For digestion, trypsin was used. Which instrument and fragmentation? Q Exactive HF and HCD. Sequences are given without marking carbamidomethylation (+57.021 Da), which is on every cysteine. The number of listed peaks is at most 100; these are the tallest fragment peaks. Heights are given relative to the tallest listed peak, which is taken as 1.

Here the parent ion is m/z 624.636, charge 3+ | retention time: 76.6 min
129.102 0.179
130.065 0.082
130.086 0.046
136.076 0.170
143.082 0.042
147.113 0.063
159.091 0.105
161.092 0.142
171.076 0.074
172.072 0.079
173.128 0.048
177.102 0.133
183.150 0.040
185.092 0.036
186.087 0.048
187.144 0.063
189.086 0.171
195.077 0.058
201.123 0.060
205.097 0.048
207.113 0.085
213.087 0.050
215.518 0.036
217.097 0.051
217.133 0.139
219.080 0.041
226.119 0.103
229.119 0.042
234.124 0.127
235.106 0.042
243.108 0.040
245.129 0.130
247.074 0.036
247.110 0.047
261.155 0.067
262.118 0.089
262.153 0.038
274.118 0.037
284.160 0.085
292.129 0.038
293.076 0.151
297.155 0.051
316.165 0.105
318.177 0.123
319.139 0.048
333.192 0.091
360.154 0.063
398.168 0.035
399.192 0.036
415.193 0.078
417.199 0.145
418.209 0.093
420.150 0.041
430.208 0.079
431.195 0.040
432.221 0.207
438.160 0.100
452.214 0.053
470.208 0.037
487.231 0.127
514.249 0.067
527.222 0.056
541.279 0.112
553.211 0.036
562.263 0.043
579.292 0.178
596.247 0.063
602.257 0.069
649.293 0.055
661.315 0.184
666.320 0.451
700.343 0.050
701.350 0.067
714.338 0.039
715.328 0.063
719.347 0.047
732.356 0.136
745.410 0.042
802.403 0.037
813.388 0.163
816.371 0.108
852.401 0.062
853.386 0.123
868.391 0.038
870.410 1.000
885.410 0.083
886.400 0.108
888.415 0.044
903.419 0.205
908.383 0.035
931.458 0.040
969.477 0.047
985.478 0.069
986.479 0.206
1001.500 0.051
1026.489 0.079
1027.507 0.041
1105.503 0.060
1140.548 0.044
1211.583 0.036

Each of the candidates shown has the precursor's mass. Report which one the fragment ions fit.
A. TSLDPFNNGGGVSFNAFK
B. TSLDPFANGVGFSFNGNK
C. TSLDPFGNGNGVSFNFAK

Candidate B. Matched b and y fragment ions: 6 for A, 18 for B and 6 for C.

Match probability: 99%
Assigned peaks:
129.10	y1-H2O
130.09	y1-NH3
147.11	y1
161.09	a2
171.08	b2-H2O
172.07	int NG
173.13	int SL-CO
177.10	int GF-CO
185.09	int DP-CO
186.09	int AN
189.09	b2
201.12	int SL
205.10	int GF
207.11	int FS-CO
213.09	int DP
217.10	int FS-H2O
217.13	int PF-CO
229.12	int LD
234.12	int FN-CO
235.11	int FS
243.11	int ANG
245.13	int PF
261.16	y2
262.12	int FN
274.12	int GFS-H2O
284.16	b3-H2O
292.13	int GFS
316.17	int PFA
318.18	y3
319.14	int FNG
360.15	int DPF
399.19	b4-H2O
415.19	y4-NH3
417.20	b4
430.21	int PFAN
431.20	int DPFA
432.22	y4
487.23	int PFANG
514.25	b5
562.26	y5-NH3
579.29	y5
649.29	y6-NH3
661.32	b6
666.32	y6
714.34	b7-H2O
719.35	y14-H2O 2+
732.36	b7
813.39	y7
852.40	y8-H2O
853.39	y8-NH3
870.41	y8
885.41	b9-H2O
886.40	b9-NH3
903.42	b9
969.48	y9
1026.49	y10
1140.55	y11
1211.58	y12